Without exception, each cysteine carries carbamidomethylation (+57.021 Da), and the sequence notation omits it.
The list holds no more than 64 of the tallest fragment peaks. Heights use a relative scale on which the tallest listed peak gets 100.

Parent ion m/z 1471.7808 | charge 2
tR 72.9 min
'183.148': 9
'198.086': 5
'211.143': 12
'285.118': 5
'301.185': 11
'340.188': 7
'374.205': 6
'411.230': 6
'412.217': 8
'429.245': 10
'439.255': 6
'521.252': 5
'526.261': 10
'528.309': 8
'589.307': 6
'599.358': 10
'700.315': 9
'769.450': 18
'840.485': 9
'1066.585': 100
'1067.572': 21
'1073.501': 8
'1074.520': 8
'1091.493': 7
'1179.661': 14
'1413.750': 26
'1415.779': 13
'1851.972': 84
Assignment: GSALSGASSPLYPLEVSFLPEAGLAVQGPK
P(correct): 90%
Mods: none; Theoretical neutral mass: 2941.5437 Da; Matched intensity: 62%; Bond coverage: 8 of 29; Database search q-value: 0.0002; Taxon: Mus musculus; Precursor neutral mass: 2941.547 Da; Residues the ladder does not order: G1-V16, S17-F18, P20-E21, G23-A25, G28-K30
Peaks accounted for: [(1066.59, "y11"), (1413.75, "y14"), (769.45, "y8"), (1179.66, "y12"), (211.14, "int PL"), (301.19, "y3"), (429.25, "y4"), (526.26, "b7-H2O"), (700.32, "b9-H2O"), (183.15, "int PL-CO"), (840.49, "y9"), (1073.50, "b12-H2O"), (528.31, "y5"), (412.22, "y4-NH3"), (439.26, "int PLEV"), (374.21, "int PLY"), (411.23, "y4-H2O"), (198.09, "b3-H2O")]

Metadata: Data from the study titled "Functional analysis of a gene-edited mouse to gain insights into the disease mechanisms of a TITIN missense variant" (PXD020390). Sampled organism(s): Mus musculus. Recorded for this sample: material: heart. Digestion was done with trypsin. Measurements were performed with Q Exactive as the instrument.